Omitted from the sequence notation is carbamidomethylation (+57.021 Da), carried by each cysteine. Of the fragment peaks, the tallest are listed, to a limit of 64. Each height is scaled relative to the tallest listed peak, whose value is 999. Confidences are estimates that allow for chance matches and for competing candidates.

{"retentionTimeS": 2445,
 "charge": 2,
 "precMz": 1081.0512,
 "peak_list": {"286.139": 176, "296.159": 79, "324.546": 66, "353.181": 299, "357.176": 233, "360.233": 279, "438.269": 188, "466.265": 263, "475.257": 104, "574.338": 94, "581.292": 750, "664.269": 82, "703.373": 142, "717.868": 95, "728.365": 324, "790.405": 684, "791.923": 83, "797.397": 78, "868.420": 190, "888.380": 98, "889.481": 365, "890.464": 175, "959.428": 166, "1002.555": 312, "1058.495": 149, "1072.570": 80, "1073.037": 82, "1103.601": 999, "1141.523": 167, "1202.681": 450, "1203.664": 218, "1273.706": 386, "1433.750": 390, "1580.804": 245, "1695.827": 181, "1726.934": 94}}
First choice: [Gln->pyro-Glu]-QLAGLDFCAVTLVSEVDGKR
Probability correct: 99%
Mods: cyclisation to pyroglutamate on the N-terminus
Calculated mass: 2160.0885 Da
Share of listed intensity explained: 86%
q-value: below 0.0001
Measured neutral mass: 2160.088 Da
Order not fixed by the main ion series: Q1-A3, G18-R20
Explained peaks:
* 286.139 = GLD internal
* 296.159 = b3
* 353.181 = b4
* 357.176 = AGLD internal
* 360.233 = y3
* 438.269 = a5
* 466.265 = b5
* 475.257 = y4
* 574.338 = y5
* 581.292 = b6
* 703.373 = y6
* 728.365 = b7
* 790.405 = y7
* 888.380 = b8
* 889.481 = y8
* 959.428 = b9
* 1002.555 = y9
* 1058.495 = b10
* 1103.601 = y10
* 1141.523 = b11-H2O
* 1202.681 = y11
* 1273.706 = y12
* 1433.750 = y13
* 1580.804 = y14
* 1695.827 = y15

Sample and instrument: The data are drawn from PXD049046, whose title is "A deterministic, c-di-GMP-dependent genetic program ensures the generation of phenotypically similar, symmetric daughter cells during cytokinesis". The sample was taken from Myxococcus xanthus. The sample: material: cells; treatment: biotin 100 µM and cephalexin 35 µg/ml; time: 4 h; medium: 1% CTT liquid medium; extract: streptavidin enrichment of biotinylated proteins, on-bead tryptic digest. The digestion used trypsin. Measured on Orbitrap Exploris 480 (HCD).